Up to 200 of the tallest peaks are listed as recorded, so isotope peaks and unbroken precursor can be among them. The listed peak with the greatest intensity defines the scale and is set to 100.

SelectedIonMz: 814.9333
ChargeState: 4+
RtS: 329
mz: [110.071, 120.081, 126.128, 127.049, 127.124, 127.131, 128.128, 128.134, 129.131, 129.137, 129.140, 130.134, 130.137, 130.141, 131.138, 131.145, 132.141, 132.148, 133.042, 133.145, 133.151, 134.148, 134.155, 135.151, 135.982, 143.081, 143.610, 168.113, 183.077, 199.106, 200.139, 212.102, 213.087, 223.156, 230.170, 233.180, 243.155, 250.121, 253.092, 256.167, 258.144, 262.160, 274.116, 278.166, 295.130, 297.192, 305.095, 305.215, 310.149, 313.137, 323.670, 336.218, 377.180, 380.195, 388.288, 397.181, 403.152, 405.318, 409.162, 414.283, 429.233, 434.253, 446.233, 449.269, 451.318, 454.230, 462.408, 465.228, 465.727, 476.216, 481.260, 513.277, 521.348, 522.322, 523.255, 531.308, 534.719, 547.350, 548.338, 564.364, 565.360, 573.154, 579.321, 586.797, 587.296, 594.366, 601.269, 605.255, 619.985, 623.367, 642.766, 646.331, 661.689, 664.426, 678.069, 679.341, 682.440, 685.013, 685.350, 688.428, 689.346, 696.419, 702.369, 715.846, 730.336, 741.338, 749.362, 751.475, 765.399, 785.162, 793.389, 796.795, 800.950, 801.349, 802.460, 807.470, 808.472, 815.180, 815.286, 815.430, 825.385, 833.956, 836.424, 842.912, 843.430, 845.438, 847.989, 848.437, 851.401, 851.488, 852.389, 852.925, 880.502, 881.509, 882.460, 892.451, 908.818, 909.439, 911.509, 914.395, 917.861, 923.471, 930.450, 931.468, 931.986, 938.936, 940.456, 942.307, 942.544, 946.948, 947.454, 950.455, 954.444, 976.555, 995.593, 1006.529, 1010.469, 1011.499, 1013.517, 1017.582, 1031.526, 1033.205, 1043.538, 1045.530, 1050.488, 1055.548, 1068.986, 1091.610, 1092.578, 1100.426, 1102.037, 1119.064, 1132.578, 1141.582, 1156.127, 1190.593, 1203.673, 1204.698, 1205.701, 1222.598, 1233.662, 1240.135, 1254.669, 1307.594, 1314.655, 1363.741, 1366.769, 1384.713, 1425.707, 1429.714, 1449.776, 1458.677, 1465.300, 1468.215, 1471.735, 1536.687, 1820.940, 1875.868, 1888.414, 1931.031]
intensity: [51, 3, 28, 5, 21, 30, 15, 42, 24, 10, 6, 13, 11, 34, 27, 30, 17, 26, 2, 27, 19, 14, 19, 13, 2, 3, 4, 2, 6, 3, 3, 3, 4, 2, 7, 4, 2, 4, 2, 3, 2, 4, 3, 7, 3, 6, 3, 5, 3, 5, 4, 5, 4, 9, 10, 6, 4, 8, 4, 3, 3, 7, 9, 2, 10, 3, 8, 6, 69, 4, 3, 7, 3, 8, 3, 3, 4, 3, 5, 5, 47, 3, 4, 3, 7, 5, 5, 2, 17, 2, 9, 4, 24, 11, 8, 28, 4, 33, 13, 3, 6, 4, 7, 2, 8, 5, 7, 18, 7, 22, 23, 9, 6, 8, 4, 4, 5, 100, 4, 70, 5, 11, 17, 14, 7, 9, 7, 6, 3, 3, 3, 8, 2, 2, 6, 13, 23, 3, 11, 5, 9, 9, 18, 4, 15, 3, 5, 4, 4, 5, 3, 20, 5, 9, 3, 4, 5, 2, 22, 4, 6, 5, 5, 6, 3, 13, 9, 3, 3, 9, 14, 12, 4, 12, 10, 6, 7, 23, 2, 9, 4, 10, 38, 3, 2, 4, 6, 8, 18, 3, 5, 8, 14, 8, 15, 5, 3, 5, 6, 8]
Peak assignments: 451.32 (y1), 565.36 (y2), 664.43 (y3), 751.48 (y4), 880.50 (y5), 1204.70 (y8), 434.25 (b1), 793.39 (b4), 930.45 (b5), 465.73 (b5^2+), 1043.54 (b6), 586.80 (b7^2+), 685.01 (b12^3+), 1132.58 (b14^2+), 547.35 (y2-H2O), 548.34 (y2-NH3), 976.56 (y6-NH3), 646.33 (b3-H2O), 765.40 (a4), 380.20 (internal EHL), 429.23 (internal LESV), 454.23 (internal PNLE), 807.47 (internal NK[+304.2071]YP), 110.07 (immonium H), 305.22 (intact tag), 126.13 (reporter), 127.12 (reporter), 127.13 (reporter), 128.13 (reporter), 128.13 (reporter), 129.13 (reporter), 129.14 (reporter), 129.14 (reporter), 130.13 (reporter), 130.14 (reporter), 130.14 (reporter), 131.14 (reporter), 131.15 (reporter), 132.14 (reporter), 132.15 (reporter), 133.15 (reporter), 133.15 (reporter), 134.15 (reporter), 134.16 (reporter), 135.15 (reporter), 685.35 (b12^3+ iso1), 881.51 (y5 iso1), 1205.70 (y8 iso1)
Top candidate: [+304.2071]-EETEHLENGNK[+304.2071]YPNLESVNK[+304.2071] (prob. 90%)
Formula: C123[13C]21H229N31[15N]6O47
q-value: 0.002

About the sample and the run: The sample comes from Homo sapiens. Sample details: run type: fraction series; material: spinal cord tissue; extract: high-pH reversed-phase peptide fraction; fraction: 60. Proteins were subjected to digestion with trypsin. Fragment spectra were generated by HCD and measured on Orbitrap Astral.